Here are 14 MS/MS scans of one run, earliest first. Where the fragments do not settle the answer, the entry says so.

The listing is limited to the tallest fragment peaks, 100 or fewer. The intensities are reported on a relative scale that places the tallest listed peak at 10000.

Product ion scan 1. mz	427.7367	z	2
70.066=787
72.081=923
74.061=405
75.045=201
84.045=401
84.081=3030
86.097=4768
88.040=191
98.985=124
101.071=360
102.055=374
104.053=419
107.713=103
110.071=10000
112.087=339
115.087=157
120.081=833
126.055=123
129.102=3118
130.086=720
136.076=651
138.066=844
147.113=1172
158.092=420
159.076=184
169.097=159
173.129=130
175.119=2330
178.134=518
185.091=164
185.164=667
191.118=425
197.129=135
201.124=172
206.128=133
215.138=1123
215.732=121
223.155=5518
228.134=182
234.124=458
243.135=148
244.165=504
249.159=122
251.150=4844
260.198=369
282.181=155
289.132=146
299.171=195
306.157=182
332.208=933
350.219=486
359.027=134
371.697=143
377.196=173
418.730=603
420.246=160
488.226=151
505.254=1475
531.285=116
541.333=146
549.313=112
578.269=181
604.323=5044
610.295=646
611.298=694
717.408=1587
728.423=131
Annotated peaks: 175.12 y1 +R | 306.16 y2 +M | 377.20 y3 +A | 505.25 y4 +Q | 604.32 y5 +V | 717.41 y6 +L | 251.15 b2 +HL | 350.22 b3 +V | 549.31 b5 +QA | 158.09 y1-NH3 | 289.13 y2-NH3 | 488.23 y4-NH3 | 332.21 b3-H2O | 223.16 a2 | 418.73 parent-H2O++ | 228.13 int(VQ) | 299.17 int(VQA) | 72.08 imm V | 84.05 imm Q-NH3 | 86.10 imm L/I | 101.07 imm Q | 104.05 imm M | 110.07 imm H | 112.09 imm R-NH3
Likeliest peptide: HLVQAMR (secure)
PTMs: none
Explained intensity: 67%

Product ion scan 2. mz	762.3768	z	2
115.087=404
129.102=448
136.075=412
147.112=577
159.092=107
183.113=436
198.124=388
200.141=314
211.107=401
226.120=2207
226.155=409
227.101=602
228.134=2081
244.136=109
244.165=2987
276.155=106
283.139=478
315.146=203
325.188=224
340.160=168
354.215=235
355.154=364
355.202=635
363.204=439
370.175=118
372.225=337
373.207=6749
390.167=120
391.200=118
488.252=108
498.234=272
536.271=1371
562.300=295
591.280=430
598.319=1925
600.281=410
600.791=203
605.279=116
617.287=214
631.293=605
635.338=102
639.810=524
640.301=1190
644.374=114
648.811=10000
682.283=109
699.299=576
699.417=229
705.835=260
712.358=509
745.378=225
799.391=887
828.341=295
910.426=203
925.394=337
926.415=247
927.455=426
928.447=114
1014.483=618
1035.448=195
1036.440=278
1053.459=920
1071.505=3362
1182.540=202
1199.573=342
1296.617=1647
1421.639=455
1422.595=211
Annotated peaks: 147.11 y1 +K | 244.17 y2 +P | 372.23 y3 +Q | 598.32 y5 +PE | 712.36 y6 +N | 799.39 y7 +S | 927.46 y8 +Q | 1014.48 y9 +S | 1071.51 y10 +G | 1199.57 y11 +Q | 600.28 y11++ | 1296.62 y12 +P | 648.81 y12++ | 705.84 y13++ +N | 228.13 b2 +IN | 325.19 b3 +P | 129.10 y1-H2O | 226.16 y2-H2O | 354.22 y3-H2O | 355.20 y3-NH3 | 391.20 y7-H2O++ | 910.43 y8-NH3 | 1182.54 y11-NH3 | 591.28 y11-H2O++ | 639.81 y12-H2O++ | 640.30 y12-NH3++ | 211.11 b2-NH3 | 200.14 a2 | 198.12 int(PQ-CO) | 226.12 int(PQ) | 227.10 int(PE) | 283.14 int(PQG) | 340.16 int(NPQ) | 370.18 int(PQGS) | 498.23 int(PQGSQ)
Likeliest peptide: INPQGSQSNPEQPK (secure)
PTMs: none
Explained intensity: 68%

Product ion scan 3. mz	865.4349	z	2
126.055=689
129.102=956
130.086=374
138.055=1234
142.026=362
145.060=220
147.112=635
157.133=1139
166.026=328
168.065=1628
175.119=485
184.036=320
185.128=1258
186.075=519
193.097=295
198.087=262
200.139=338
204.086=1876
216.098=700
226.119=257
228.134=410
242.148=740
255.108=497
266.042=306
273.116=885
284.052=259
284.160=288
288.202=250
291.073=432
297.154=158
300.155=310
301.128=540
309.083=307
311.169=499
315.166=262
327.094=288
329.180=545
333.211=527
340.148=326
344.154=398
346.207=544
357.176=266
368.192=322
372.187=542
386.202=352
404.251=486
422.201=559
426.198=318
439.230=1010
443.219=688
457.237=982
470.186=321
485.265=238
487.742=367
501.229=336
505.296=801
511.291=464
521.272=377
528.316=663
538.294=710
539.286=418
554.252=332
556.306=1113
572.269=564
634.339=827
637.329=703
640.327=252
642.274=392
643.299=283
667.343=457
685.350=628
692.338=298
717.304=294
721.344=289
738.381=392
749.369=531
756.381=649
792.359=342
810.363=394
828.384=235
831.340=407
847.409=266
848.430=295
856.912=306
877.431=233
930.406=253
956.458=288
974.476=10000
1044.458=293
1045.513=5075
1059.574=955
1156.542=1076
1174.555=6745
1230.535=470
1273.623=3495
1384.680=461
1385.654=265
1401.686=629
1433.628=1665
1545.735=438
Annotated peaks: 147.11 y1 +K | 333.21 y3 +SV | 404.25 y4 +A | 505.30 y5 +T | 634.34 y6 +E | 749.37 y7 +D | 877.43 y8 +Q | 974.48 y9 +P | 487.74 y9++ | 1045.51 y10 +A | 1174.56 y11 +E | 1273.62 y12 +V | 1401.69 y13 +Q | 1545.74 y15 +GS | 185.13 b2 +AL | 242.15 b3 +G | 329.18 b4 +S | 457.24 b5 +Q | 556.31 b6 +V | 685.35 b7 +E | 756.38 b8 +A | 129.10 y1-H2O | 130.09 y1-NH3 | 956.46 y9-H2O | 1156.54 y11-H2O | 692.34 y13-H2O++ | 311.17 b4-H2O | 439.23 b5-H2O | 538.29 b6-H2O | 539.29 b6-NH3 | 667.34 b7-H2O | 738.38 b8-H2O | 157.13 a2 | 528.32 a6 | 856.91 parent-NH3++ | 145.06 int(GS) | 198.09 int(SQ-H2O) | 200.14 int(QV-CO) | 216.10 int(SQ) | 226.12 int(PQ) | 228.13 int(QV) | 297.15 int(APQ) | 300.16 int(VEA) | 315.17 int(SQV) | 357.18 int(QVE) | 372.19 int(GSQV) | 386.20 int(LGSQ) | 426.20 int(EAPQ) | 470.19 int(PQDE) | 642.27 int(PQDETA)
Likeliest peptide: ALGSQVEAPQDETASVK (secure)
PTMs: none
Explained intensity: 67%

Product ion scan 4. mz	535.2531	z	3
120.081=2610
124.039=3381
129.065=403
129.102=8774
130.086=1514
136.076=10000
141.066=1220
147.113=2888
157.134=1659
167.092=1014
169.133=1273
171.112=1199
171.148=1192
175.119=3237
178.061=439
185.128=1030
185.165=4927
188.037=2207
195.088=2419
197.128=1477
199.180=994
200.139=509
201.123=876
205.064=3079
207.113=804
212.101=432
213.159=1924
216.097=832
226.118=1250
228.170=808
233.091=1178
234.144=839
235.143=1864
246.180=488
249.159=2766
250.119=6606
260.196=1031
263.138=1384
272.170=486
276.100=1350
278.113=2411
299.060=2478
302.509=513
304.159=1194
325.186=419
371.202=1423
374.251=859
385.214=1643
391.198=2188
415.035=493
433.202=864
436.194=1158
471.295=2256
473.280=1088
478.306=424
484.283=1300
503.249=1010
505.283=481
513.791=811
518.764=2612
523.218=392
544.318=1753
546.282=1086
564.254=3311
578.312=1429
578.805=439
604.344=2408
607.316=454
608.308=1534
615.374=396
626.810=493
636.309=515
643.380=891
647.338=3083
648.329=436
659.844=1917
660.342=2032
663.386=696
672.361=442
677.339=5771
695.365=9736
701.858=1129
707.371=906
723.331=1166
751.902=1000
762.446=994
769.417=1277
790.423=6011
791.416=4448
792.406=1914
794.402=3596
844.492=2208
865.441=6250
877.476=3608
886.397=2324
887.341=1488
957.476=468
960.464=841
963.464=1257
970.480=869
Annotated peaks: 147.11 y1 +K | 234.14 y2 +S | 371.20 y3 +H | 484.28 y4 +L | 957.48 y8 | 171.11 b2 +IG | 129.10 y1-H2O | 130.09 y1-NH3
Likeliest peptide: IGNTGGM[Oxidation]MDNILHSK (favoured); alternatively IGNTGGMM[Oxidation]DNILHSK (outside chance)

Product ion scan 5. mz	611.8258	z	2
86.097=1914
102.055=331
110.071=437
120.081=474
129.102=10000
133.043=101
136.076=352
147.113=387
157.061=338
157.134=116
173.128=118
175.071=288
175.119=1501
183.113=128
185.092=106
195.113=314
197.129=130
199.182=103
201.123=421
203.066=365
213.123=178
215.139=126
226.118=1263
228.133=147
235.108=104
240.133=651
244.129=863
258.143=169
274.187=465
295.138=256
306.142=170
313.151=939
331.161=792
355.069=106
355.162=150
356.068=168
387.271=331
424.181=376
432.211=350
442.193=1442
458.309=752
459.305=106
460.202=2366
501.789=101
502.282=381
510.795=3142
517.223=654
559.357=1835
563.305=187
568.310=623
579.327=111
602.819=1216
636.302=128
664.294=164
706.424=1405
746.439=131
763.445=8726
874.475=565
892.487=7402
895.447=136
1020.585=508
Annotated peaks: 175.12 y1 +R | 274.19 y2 +V | 387.27 y3 +L | 458.31 y4 +A | 559.36 y5 +T | 706.42 y6 +F | 763.45 y7 +G | 892.49 y8 +E | 1020.59 y9 +K | 510.80 y9++ | 568.31 y10++ +D | 203.07 b2 +SD | 331.16 b3 +K | 460.20 b4 +E | 517.22 b5 +G | 664.29 b6 +F | 874.48 y8-H2O | 501.79 y9-H2O++ | 502.28 y9-NH3++ | 313.15 b3-H2O | 442.19 b4-H2O | 175.07 a2 | 432.21 a4 | 636.30 a6 | 602.82 parent-H2O++ | 240.13 int(KE-H2O) | 244.13 int(DK) | 258.14 int(KE) | 306.14 int(GFT) | 86.10 imm L/I | 102.06 imm E | 120.08 imm F
Likeliest peptide: SDKEGFTALVR (secure)
PTMs: none
Explained intensity: 71%

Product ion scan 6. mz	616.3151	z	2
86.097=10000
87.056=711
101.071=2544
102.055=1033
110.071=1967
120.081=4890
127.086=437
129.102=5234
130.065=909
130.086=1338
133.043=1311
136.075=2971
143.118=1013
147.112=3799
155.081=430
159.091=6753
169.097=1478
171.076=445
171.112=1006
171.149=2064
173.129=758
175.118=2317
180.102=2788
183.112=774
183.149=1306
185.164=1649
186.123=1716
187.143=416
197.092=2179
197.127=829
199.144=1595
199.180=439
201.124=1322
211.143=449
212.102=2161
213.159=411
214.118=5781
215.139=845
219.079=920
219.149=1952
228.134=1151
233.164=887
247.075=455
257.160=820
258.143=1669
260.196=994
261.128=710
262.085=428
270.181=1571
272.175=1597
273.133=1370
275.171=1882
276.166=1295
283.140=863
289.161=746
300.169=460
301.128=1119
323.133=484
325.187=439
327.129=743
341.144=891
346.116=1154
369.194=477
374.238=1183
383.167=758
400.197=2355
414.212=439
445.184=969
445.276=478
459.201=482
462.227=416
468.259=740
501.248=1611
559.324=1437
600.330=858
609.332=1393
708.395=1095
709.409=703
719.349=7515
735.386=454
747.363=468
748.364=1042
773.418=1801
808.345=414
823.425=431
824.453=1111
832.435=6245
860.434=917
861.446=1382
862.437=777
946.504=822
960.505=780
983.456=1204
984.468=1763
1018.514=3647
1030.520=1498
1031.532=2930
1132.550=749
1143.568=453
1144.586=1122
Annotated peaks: 147.11 y1 +K | 275.17 y2 +Q | 374.24 y3 +V | 445.28 y4 +A | 559.32 y5 +N | 719.35 y6 +C[Carbamidomethyl] | 832.44 y7 +L | 1018.51 y8 +W | 1132.55 y9 +N | 214.12 b2 +VN | 400.20 b3 +W | 129.10 y1-H2O | 130.09 y1-NH3 | 257.16 y2-H2O | 258.14 y2-NH3 | 501.25 y8-NH3++ | 197.09 b2-NH3 | 383.17 b3-NH3 | 186.12 a2 | 346.12 int(C[Carbamidomethyl]NA) | 414.21 int(NWL) | 445.18 int(C[Carbamidomethyl]NAV) | 459.20 int(LC[Carbamidomethyl]NA) | 86.10 imm L/I | 87.06 imm N | 101.07 imm Q | 133.04 imm C(cam) | 159.09 imm W
Likeliest peptide: VNWLC[Carbamidomethyl]NAVQK (secure)
PTMs: carbamidomethylation on C5
Explained intensity: 48%

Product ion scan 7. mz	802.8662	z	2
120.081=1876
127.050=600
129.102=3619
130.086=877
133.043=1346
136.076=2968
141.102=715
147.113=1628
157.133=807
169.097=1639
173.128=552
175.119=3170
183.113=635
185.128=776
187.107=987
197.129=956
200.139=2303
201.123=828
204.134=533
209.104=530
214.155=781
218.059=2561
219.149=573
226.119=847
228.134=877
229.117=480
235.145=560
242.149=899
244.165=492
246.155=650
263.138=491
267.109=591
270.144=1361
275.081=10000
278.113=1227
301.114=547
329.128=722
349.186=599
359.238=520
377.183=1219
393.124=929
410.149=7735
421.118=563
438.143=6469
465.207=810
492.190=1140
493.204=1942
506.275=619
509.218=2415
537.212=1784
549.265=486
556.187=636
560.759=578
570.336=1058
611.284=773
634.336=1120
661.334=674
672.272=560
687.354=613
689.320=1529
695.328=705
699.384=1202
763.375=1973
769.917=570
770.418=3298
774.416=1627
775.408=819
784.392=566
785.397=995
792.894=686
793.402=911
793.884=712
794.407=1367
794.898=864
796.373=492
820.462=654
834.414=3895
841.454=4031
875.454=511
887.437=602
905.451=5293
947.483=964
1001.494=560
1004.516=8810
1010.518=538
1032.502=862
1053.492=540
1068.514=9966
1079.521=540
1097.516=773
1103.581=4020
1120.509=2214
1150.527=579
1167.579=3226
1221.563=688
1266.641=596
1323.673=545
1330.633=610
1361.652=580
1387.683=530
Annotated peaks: 175.12 y1 +R | 246.16 y2 +A | 359.24 y3 +L | 506.28 y4 +M[Oxidation] | 634.34 y5 +Q | 763.38 y6 +E | 834.41 y7 +A | 905.45 y8 +A | 1068.51 y9 +Y | 1167.58 y10 +V | 1330.63 y11 +Y | 218.06 b2 +C[Carbamidomethyl]G | 275.08 b3 +G | 438.14 b4 +Y | 537.21 b5 +V | 570.34 y5-CH4SO | 770.42 y7-CH4SO | 841.45 y8-CH4SO | 887.44 y8-H2O | 1004.52 y9-CH4SO | 1103.58 y10-CH4SO | 1266.64 y11-CH4SO | 1323.67 y12-CH4SO | 133.04 a1 | 410.15 a4 | 509.22 a5 | 278.11 int(GGY) | 377.18 int(GGYV) | 136.08 imm Y
Likeliest peptide: C[Carbamidomethyl]GGYVYAAEQM[Oxidation]LAR (secure)
PTMs: carbamidomethylation on C1 and oxidation on M11
Explained intensity: 59%

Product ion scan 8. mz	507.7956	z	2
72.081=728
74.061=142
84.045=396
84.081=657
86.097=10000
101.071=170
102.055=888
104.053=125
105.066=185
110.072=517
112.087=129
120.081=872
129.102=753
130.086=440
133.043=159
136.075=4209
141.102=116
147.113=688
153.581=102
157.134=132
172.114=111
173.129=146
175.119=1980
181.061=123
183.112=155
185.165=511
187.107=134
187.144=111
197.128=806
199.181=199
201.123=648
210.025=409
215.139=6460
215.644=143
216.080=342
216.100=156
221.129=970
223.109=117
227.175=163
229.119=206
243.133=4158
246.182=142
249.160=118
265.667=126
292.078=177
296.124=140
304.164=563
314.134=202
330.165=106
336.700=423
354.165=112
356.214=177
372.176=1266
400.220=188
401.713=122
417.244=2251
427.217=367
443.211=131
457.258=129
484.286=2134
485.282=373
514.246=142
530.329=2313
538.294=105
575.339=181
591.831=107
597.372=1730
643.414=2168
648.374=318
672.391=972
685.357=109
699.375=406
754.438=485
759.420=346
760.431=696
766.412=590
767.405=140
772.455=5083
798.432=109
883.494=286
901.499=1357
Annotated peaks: 175.12 y1 +R | 304.16 y2 +E | 417.24 y3 +L | 530.33 y4 +I | 265.67 y4++ | 643.41 y5 +L | 772.46 y6 +E | 901.50 y7 +E | 243.13 b2 +LE | 372.18 b3 +E | 400.22 y3-NH3 | 754.44 y6-H2O | 883.49 y7-H2O | 354.17 b3-H2O | 215.14 a2 | 199.18 int(LI-CO) | 227.18 int(LI) | 84.05 imm E-H2O | 86.10 imm L/I | 102.06 imm E | 112.09 imm R-NH3
Likeliest peptide: LEELILER (secure)
PTMs: none
Explained intensity: 61%
Apparently also in the isolation window: RVIDLYSPSEIVK [z=3] - 147.11 y1 | 246.18 y2 | 484.29 b4 | 575.34 y5 | 597.37 b5 | 672.39 y6 | 759.42 y7 | 760.43 b6

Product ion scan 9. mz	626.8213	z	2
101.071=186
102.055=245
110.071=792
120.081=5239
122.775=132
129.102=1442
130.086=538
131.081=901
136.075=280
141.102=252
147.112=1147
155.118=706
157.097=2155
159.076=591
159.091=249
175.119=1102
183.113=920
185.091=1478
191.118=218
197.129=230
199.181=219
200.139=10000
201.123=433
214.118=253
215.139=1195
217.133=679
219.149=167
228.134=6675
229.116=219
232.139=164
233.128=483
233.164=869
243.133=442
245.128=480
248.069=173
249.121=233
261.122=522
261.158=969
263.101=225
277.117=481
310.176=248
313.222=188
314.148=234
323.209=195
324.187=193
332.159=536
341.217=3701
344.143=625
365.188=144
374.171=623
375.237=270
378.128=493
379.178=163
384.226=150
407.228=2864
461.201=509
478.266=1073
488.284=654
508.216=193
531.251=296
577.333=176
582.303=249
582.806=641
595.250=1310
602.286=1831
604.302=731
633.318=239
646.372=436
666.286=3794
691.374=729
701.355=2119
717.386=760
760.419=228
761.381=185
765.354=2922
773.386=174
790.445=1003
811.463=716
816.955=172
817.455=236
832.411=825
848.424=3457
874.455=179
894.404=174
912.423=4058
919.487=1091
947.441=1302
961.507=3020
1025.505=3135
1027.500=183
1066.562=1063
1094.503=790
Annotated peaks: 175.12 y1 +R | 232.14 y2 +G | 379.18 y3 +M[Oxidation] | 508.22 y4 +E | 595.25 y5 +S | 666.29 y6 +A | 765.35 y7 +V | 912.42 y8 +F | 1025.51 y9 +L | 228.13 b2 +NI | 341.22 b3 +L | 488.28 b4 +F | 874.46 b8 | 531.25 y5-CH4SO | 602.29 y6-CH4SO | 701.36 y7-CH4SO | 374.17 y7-H2O++ | 848.42 y8-CH4SO | 894.40 y8-H2O | 961.51 y9-CH4SO | 323.21 b3-H2O | 324.19 b3-NH3 | 200.14 a2 | 313.22 a3 | 131.08 int(AS-CO) | 159.08 int(AS) | 233.16 int(LF-CO) | 261.16 int(LF) | 102.06 imm E | 120.08 imm F
Likeliest peptide: NILFVASEM[Oxidation]GR (secure)
PTMs: oxidation on M9
Explained intensity: 62%
Apparently also in the isolation window: SPFEVNVAPYK [z=2] - 147.11 y1 | 185.09 b2 | 310.18 y2 | 332.16 b3 | 407.23 y3 | 461.20 b4 | 478.27 y4 | 577.33 y5 | 691.37 y6 | 773.39 b7 | 790.45 y7 | 919.49 y8

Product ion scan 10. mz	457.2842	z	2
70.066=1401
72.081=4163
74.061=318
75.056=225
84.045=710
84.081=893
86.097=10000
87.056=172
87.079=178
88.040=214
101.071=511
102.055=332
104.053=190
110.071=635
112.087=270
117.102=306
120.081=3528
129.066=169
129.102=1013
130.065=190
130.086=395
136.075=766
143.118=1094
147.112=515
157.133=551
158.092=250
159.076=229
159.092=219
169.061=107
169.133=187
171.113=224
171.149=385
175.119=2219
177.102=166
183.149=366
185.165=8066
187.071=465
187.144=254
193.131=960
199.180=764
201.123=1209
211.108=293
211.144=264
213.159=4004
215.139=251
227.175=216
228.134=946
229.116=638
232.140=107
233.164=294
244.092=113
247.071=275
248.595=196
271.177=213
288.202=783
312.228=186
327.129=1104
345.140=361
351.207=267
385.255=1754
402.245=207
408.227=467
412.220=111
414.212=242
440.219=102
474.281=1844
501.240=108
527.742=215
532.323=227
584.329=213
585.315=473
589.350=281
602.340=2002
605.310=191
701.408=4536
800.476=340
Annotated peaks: 175.12 y1 +R | 288.20 y2 +L | 474.28 y3 +W | 602.34 y4 +Q | 701.41 y5 +V | 351.21 y5++ | 800.48 y6 +V | 213.16 b2 +LV | 312.23 b3 +V | 158.09 y1-NH3 | 271.18 y2-NH3 | 584.33 y4-H2O | 585.32 y4-NH3 | 185.17 a2 | 228.13 int(VQ) | 414.21 int(VQW) | 72.08 imm V | 84.05 imm Q-NH3 | 86.10 imm L/I | 101.07 imm Q | 112.09 imm R-NH3 | 159.09 imm W
Likeliest peptide: LVVQWLR (secure)
PTMs: none
Explained intensity: 62%

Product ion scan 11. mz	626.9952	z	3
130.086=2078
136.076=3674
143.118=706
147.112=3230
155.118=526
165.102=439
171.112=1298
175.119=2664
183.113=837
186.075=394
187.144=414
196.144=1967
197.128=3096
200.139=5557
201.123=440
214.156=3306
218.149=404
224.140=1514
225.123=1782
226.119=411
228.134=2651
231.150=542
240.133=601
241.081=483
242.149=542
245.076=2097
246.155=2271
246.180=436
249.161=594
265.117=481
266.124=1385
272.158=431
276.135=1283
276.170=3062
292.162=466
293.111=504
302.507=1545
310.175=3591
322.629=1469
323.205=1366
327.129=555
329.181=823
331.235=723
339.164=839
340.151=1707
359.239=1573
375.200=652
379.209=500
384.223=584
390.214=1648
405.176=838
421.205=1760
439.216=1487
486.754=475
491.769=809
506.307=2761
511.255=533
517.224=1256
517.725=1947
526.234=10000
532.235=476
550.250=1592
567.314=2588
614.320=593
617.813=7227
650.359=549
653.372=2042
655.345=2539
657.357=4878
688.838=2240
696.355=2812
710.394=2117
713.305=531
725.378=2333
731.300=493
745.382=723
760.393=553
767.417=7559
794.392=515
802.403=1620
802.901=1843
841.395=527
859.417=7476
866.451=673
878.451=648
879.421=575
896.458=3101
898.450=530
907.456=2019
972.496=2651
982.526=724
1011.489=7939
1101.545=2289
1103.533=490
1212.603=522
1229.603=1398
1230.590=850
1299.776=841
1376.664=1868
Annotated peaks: 147.11 y1 +K | 310.18 y2 +Y | 439.22 y3 +E | 567.31 y4 +K | 696.36 y5 +E | 859.42 y6 +Y | 972.50 y7 +I | 486.75 y7++ | 1101.55 y8 +E | 1229.60 y9 +Q | 1376.66 y10 +F | 688.84 y10++ | 745.38 y11++ +I | 802.40 y12++ +N | 866.45 y13++ +K | 276.17 b2 +FK | 390.21 b3 +N | 650.36 b5 +IF | 907.46 b7 +QE | 130.09 y1-NH3 | 292.16 y2-H2O | 421.21 y3-H2O | 841.40 y6-H2O | 375.20 int(NIF) | 405.18 int(FQE) | 550.25 int(YEKE) | 136.08 imm Y | 802.90 y12++ 13C
Likeliest peptide: FKNIFQEIYEKEYK (secure)
PTMs: none
Explained intensity: 32%

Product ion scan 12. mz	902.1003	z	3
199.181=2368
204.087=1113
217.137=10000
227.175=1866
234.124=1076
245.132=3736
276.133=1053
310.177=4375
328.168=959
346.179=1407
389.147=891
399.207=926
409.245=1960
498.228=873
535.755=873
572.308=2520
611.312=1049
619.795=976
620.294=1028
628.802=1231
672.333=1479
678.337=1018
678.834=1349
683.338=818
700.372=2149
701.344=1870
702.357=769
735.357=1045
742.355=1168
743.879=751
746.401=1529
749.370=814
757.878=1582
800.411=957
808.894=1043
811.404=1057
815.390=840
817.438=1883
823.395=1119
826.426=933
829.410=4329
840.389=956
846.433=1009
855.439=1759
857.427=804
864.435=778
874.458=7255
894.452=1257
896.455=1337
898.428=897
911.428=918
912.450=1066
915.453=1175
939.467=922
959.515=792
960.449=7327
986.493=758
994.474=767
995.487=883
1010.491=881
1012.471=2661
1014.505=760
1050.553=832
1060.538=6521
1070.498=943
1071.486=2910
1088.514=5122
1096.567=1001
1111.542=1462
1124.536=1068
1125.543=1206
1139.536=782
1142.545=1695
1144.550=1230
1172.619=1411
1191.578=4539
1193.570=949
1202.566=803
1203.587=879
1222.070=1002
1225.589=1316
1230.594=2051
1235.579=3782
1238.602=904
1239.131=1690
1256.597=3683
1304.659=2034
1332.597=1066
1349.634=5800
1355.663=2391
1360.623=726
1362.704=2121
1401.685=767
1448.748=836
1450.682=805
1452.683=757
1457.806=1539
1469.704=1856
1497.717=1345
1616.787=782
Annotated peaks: 310.18 y2 +YK | 409.25 y3 +V | 572.31 y4 +Y | 700.37 y5 +Q | 829.41 y6 +E | 960.45 y7 +M | 1088.51 y8 +Q | 1235.58 y9 +F | 1349.63 y10 +N | 1144.55 y19++ | 245.13 b2 +ML | 346.18 b3 +T | 742.36 b7 | 855.44 b8 +L | 1142.55 b11 +GTE | 1256.60 b12 +N | 628.80 b12++ | 1355.66 b13 +V | 678.34 b13++ | 1469.70 b14 +N | 735.36 b14++ | 1616.79 b15 +F | 808.89 b15++ | 683.34 y5-NH3 | 811.40 y6-H2O | 1070.50 y8-H2O | 1071.49 y8-NH3 | 535.76 y8-H2O++ | 1332.60 y10-NH3 | 1222.07 y21-NH3++ | 328.17 b3-H2O | 399.21 b4-H2O | 894.45 b9-H2O | 1124.54 b11-H2O | 619.80 b12-H2O++ | 620.29 b12-NH3++ | 1452.68 b14-NH3 | 217.14 a2 | 276.13 int(FQ) | 389.15 int(QME) | 678.83 b13++ 13C | 1125.54 b11-H2O 13C
Likeliest peptide: MLTASTHLGTENVNFQMEQYVYK (secure)
PTMs: none
Explained intensity: 53%

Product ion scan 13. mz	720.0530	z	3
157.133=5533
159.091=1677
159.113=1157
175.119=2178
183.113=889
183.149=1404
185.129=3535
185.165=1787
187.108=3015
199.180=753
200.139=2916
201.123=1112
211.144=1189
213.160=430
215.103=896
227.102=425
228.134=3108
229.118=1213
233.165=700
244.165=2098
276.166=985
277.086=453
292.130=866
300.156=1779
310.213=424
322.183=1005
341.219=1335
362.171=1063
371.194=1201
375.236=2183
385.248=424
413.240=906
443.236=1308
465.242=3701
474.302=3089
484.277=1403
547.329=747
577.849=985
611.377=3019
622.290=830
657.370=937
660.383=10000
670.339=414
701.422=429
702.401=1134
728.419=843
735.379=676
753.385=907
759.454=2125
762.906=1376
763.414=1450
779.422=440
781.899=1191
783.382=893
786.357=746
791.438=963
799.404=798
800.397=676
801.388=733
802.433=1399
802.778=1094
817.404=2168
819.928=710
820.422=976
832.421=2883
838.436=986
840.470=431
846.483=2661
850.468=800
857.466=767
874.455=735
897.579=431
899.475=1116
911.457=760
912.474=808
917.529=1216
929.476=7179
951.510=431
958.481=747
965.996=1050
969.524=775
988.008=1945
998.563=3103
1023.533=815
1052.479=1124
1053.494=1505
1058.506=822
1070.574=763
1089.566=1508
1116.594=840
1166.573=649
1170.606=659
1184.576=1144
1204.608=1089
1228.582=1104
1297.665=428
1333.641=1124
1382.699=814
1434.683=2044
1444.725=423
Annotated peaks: 622.29 y5 | 832.42 y7 +PI | 929.48 y8 +P | 465.24 y8++ | 187.11 b2 +SV | 969.52 b9 | 1116.59 b10 +F | 911.46 y8-H2O | 850.47 b8-H2O | 951.51 b9-H2O | 159.11 a2
Likeliest peptide: SVIPEKDVTFLPPITQMDK (probable)
PTMs: none
Explained intensity: 16%
Apparently also in the isolation window: AIIDAIKTEDGDASVWVVTR [z=3] - 175.12 y1 | 185.13 b2 | 276.17 y2 | 375.24 y3 | 413.24 b4 | 474.30 y4 | 484.28 b5 | 660.38 y5 | 759.45 y6 | 846.48 y7 | 1070.57 b10 | 1089.57 y10 | 1333.64 y12 | 1434.68 y13

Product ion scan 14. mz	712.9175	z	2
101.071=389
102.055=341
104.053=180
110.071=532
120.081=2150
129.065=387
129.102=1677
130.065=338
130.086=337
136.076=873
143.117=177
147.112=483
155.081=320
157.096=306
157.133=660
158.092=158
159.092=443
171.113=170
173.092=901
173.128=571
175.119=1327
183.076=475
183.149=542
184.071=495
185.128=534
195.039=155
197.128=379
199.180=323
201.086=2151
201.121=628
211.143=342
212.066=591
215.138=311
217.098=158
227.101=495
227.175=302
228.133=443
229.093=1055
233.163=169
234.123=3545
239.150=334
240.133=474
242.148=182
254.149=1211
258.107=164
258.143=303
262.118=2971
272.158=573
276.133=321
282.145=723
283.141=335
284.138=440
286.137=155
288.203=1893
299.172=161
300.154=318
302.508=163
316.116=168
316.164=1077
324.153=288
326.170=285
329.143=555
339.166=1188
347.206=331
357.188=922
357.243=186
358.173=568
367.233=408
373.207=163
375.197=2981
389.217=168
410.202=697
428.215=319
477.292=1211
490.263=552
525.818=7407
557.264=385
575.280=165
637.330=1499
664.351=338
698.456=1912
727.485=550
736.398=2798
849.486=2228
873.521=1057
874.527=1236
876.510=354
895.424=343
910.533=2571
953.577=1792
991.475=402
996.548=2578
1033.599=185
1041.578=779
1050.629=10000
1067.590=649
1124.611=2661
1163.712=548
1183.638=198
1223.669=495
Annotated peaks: 175.12 y1 +R | 727.49 y6 | 953.58 y8 +PE | 477.29 y8++ | 1050.63 y9 +P | 525.82 y9++ | 1163.71 y10 +L | 262.12 b2 +NF | 158.09 y1-NH3 | 1033.60 y9-NH3 | 357.19 b3-H2O | 358.17 b3-NH3 | 234.12 a2 | 347.21 a3 | 324.15 int(PPE) | 326.17 int(PEV) | 101.07 imm Q | 102.06 imm E | 120.08 imm F
Likeliest peptide: NFLPPEVIQLVR (probable)
PTMs: none
Explained intensity: 38%

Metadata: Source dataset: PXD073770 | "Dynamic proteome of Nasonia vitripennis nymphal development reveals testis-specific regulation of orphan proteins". The sample material stems from Nasonia vitripennis. Proteomic profiling of heads, legs and testes of Nasonia vitripennis males across four successive pupal stages (white, red-eyed white, bicolor, black nymph), with a focus on testis differentiation. Each tissue and stage was sampled as three independent pools of 64 wasps. Protein digestion was performed with trypsin. The experiment used Q Exactive HF as its mass spectrometer.